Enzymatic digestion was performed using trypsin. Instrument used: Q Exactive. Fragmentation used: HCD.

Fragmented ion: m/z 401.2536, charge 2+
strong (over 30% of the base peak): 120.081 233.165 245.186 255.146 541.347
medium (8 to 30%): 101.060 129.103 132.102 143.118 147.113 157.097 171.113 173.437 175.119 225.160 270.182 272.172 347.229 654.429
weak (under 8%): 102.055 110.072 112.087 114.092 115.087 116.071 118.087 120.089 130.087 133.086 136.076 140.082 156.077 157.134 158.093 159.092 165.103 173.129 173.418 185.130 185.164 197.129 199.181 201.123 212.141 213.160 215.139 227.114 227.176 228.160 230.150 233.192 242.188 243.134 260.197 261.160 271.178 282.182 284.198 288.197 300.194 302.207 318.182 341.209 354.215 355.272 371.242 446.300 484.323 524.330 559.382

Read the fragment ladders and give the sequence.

The 2+ precursor at m/z 401.2536 corresponds to a neutral mass of 800.493 Da.

y series, C-terminal residue first, counted from water plus a proton (19.018):
y1 175.119: +156.101 = R
y2 272.172: +97.053 = P
y3 371.242: +99.070 = V
y4 484.323: +113.081 = L/I
y5 541.347: +57.024 = G
y6 654.429: +113.082 = L/I
Remaining mass between the last y ion and MH+: 147.07 = F

b series, reading in from the N-terminus, initial value a proton (1.007):
b2 261.160: +260.153 = a gap consistent with F + L/I
b3 318.182: +57.022 = G

It matches FIGLVPR, which is 800.491 Da by calculation. Caveat: nothing in these steps tells L from I.

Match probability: 99%
Fragment assignments:
112.09 → imm. R-NH3
120.08 → imm. F
143.12 → int. IG-CO
158.09 → y1-NH3+
171.11 → int. IG
175.12 → y1+
185.16 → int. LV-CO
197.13 → int. VP
213.16 → int. LV
233.17 → a2+
255.15 → y2-NH3+
261.16 → b2+
270.18 → int. GLV
271.18 → y5++
272.17 → y2+
284.20 → int. IGL
318.18 → b3+
354.22 → y3-NH3+
371.24 → y3+
484.32 → y4+
541.35 → y5+
654.43 → y6+